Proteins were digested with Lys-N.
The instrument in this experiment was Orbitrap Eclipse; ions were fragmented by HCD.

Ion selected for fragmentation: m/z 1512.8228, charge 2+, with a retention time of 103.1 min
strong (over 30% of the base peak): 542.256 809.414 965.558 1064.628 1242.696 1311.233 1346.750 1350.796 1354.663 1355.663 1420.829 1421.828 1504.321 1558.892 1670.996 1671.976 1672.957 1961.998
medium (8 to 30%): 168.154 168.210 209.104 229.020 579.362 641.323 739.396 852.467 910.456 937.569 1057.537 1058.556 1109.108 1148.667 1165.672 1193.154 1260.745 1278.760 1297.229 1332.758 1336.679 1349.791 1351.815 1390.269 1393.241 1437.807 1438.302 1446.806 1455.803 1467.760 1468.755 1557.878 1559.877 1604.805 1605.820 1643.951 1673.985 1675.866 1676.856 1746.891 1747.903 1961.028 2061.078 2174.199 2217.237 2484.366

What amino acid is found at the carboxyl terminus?
D = aspartate.

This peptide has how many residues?
Residues: 28.

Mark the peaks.
542.256 is y5, 641.323 is y6 +V, 809.414 is y8 +PA, 910.456 is y9 +T, 1057.537 is y10 +F, 1354.663 is y13 +PAE, 1467.760 is y14 +L, 1604.805 is y15 +H, 1675.866 is y16 +A, 1746.891 is y17 +A, 1961.028 is y19 +TL, 579.362 is b5, 739.396 is b6 +C[Carbamidomethyl], 852.467 is b7 +L, 965.558 is b8 +L, 1064.628 is b9 +V, 1165.672 is b10 +T, 1278.760 is b11 +L, 1349.791 is b12 +A, 1420.829 is b13 +A, 1557.878 is b14 +H, 1670.996 is b15 +L, 1336.679 is y13-H2O, 1148.667 is b10-NH3, 1260.745 is b11-H2O, 1332.758 is b12-NH3, 1437.807 is b27-NH3^2, 937.569 is a8, 1504.321 is parent-NH3^2, 209.104 is internal AH, 1350.796 is b12 13C, 1355.663 is y13 13C, 1421.828 is b13 13C, 1438.302 is b27-NH3^2 13C, 1468.755 is y14 13C, 1558.892 is b14 13C, 1605.820 is y15 13C, 1676.856 is y16 13C, 1747.903 is y17 13C

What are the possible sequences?
#1 KLLSHC[Carbamidomethyl]LLVTLAAHLPAEFTPAVHASLD 99%

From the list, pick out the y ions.
y5, y6, y8, y9, y10, y13, y14, y15, y16, y17 and y19.

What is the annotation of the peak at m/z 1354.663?
mz=1354.663; ion=y13; description=the last 13 residues (PAEFTPAVHASLD), charge 1+

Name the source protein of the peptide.
Hemoglobin subunit alpha (HBA1, P69905), residues 100 to 127.